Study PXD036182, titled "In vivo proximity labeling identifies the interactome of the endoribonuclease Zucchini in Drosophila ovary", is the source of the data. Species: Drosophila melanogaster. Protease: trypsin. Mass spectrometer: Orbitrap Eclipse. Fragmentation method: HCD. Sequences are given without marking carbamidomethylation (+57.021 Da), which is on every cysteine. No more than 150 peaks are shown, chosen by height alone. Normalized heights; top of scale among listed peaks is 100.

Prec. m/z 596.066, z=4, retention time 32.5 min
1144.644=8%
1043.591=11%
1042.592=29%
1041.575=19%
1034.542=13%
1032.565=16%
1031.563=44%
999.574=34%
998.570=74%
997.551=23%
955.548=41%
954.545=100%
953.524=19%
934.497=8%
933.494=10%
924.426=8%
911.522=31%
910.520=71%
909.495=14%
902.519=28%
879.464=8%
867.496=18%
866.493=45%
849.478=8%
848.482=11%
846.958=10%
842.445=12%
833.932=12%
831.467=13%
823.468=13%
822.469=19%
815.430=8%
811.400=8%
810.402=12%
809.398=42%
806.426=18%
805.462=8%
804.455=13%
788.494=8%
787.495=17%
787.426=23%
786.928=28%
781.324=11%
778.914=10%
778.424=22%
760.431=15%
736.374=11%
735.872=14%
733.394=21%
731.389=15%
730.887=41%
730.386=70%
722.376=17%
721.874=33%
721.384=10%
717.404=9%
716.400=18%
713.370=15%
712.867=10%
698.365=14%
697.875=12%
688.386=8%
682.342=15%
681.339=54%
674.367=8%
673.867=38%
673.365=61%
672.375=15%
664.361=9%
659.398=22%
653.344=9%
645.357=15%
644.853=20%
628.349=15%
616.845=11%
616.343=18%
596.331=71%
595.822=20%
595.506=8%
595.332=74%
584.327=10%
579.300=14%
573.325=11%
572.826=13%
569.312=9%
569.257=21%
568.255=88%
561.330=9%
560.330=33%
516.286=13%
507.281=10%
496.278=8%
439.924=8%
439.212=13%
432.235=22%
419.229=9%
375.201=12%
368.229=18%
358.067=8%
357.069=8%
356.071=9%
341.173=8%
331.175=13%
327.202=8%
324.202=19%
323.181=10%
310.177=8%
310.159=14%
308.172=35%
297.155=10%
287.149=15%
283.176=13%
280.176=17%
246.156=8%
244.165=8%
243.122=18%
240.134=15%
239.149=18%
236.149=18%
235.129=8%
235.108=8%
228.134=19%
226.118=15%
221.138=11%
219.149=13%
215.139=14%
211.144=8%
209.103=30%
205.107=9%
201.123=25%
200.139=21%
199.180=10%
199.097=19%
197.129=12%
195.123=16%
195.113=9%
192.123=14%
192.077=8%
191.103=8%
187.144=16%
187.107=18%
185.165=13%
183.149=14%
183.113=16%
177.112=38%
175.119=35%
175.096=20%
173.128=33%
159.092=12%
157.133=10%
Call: AHVMEIQLNGGSIEDKVKWAR, probability 0.99
Calculated monoisotopic mass: 2380.2321 Da
Matched intensity: 37%
Bonds covered: 19 of 20
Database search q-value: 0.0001
Measured neutral mass: 2380.235 Da
Residues the ladder does not order: A1-H2
Matched peaks:
175.119 y(1)
246.156 y(2)
432.235 y(3)
560.330 y(4)
659.398 y(5)
787.495 y(6)
902.519 y(7)
1031.563 y(8)
516.286 y(8) 2+
1144.644 y(9)
572.826 y(9) 2+
616.343 y(10) 2+
644.853 y(11) 2+
673.365 y(12) 2+
730.386 y(13) 2+
786.928 y(14) 2+
209.103 b(2)
308.172 b(3)
439.212 b(4)
568.255 b(5)
681.339 b(6)
341.173 b(6) 2+
809.398 b(7)
507.281 y(8)-H2O 2+
664.361 y(12)-H2O 2+
721.384 y(13)-H2O 2+
721.874 y(13)-NH3 2+
842.445 y(15)-NH3 2+
280.176 a(3)
653.344 a(6)
159.092 W immonium
561.330 y(4) M+1
569.257 b(5) M+1
573.325 y(9) 2+ M+1
616.845 y(10) 2+ M+1
645.357 y(11) 2+ M+1
673.867 y(12) 2+ M+1
674.367 y(12) 2+ M+2
682.342 b(6) M+1
722.376 y(13)-NH3 2+ M+1
730.887 y(13) 2+ M+1
731.389 y(13) 2+ M+2
787.426 y(14) 2+ M+1
788.494 y(6) M+1
810.402 b(7) M+1
811.400 b(7) M+2
1032.565 y(8) M+1